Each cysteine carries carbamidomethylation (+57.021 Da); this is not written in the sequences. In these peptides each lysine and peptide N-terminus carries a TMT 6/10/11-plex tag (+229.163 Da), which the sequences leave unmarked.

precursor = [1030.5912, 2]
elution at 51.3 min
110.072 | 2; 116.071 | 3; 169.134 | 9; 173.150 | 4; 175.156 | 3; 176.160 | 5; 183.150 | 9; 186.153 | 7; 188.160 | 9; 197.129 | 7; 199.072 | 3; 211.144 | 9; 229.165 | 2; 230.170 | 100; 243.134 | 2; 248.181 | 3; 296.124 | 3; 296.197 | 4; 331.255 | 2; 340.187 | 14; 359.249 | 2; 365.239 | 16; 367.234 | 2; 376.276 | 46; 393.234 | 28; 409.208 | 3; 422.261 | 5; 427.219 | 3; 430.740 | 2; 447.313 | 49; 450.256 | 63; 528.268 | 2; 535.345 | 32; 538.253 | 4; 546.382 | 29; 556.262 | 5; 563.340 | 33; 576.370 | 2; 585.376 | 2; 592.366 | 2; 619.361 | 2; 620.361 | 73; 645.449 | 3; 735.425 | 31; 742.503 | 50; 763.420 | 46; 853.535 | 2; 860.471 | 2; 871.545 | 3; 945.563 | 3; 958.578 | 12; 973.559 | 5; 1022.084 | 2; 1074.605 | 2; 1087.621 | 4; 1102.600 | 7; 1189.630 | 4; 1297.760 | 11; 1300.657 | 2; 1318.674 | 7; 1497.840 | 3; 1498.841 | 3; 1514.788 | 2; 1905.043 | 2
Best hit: YGIGE[+14.0157]PLESEPVVAK [90%]
Formula: C89[13C]8H156N18[15N]2O28; Error: +3.5 ppm; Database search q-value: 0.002; Organism: Mus musculus; Order not shown by the fragments: none
Labelled peaks: 169.13 = internal-PV-CO, 183.15 = internal-PL-CO, 197.13 = internal-PV, 211.14 = internal-PL, 230.17 = intact tag, 243.13 = internal-LE, 296.20 = internal-PVV, 340.19 = internal-PLE, 359.25 = y1-NH3, 365.24 = a1, 367.23 = internal-PVVA, 376.28 = y1, 393.23 = b1, 422.26 = a2, 427.22 = internal-PLES, 447.31 = y2, 450.26 = b2, 535.35 = a3, 546.38 = y3, 556.26 = internal-PLESE, 563.34 = b3, 592.37 = a4, 620.36 = b4, 645.45 = y4, 735.43 = a5, 742.50 = y5, 763.42 = b5, 853.54 = y6-H2O, 860.47 = b6, 871.55 = y6, 945.56 = a7, 958.58 = y7, 973.56 = b7, 1022.08 = precursor-NH3^2, 1074.61 = a8, 1087.62 = y8, 1102.60 = b8, 1189.63 = b9, 1297.76 = y10, 1300.66 = b10-H2O, 1318.67 = b10, 1497.84 = y12, 1498.84 = y12 isotope, 1514.79 = b12

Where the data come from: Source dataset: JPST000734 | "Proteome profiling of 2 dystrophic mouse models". Organism(s): Mus musculus. Sample details: strain: C57BL/6 background; material: tibialis anterior muscle; health: mixed: healthy and Duchenne muscular dystrophy models; time: 80 weeks of age; multiplexed genotypes: wild type, mdx, mdx52 (3 mice each); fraction: IEF fraction 57. Peptides were generated by digestion with trypsin. Recorded with HCD fragmentation (instrument: Q Exactive).